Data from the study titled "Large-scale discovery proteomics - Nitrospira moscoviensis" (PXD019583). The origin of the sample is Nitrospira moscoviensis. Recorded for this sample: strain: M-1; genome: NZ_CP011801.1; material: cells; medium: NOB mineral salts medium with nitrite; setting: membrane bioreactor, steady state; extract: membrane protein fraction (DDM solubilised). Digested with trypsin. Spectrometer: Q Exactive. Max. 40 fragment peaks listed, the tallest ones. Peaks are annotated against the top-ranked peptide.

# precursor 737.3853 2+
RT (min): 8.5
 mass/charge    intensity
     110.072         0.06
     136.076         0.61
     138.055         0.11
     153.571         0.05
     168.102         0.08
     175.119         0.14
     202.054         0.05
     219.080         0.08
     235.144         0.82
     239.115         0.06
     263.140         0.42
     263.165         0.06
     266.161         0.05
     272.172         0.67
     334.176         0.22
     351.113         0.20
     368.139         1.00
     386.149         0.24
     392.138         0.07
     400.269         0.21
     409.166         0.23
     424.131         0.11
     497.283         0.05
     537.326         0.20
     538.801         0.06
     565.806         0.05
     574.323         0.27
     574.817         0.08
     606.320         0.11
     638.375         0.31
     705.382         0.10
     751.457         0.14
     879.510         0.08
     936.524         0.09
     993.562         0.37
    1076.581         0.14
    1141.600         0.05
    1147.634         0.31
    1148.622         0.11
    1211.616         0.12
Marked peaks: 110.072 immonium H; 136.076 immonium Y; 175.119 y1; 219.080 int. AM(ox); 235.144 a2; 239.115 int. TH; 263.140 b2; 266.161 int. HK; 272.172 y2; 334.176 b3; 400.269 y3; 497.283 y9(2+); 537.326 y4; 574.323 y11-64(2+); 606.320 y11(2+); 638.375 y5; 705.382 parent-64(2+); 751.457 y6; 879.510 y7; 993.562 y9; 1147.634 y11-64
Peptide: YVAM(ox)GGQITHKPR
ID confidence: 0.99
Modifications: oxidation on M4; Elemental formula: C64H104N20O18S; Monoisotopic mass: 1472.7558 Da; Mass error: +0.2 ppm; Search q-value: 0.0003; Source protein: Putative Nitrite oxidoreductase, cytochrome c containing membrane subunit (NITMOv2_3640, A0A0K2GHE3); Protein positions: 334-346; Stretches of unproven order: Y1-V2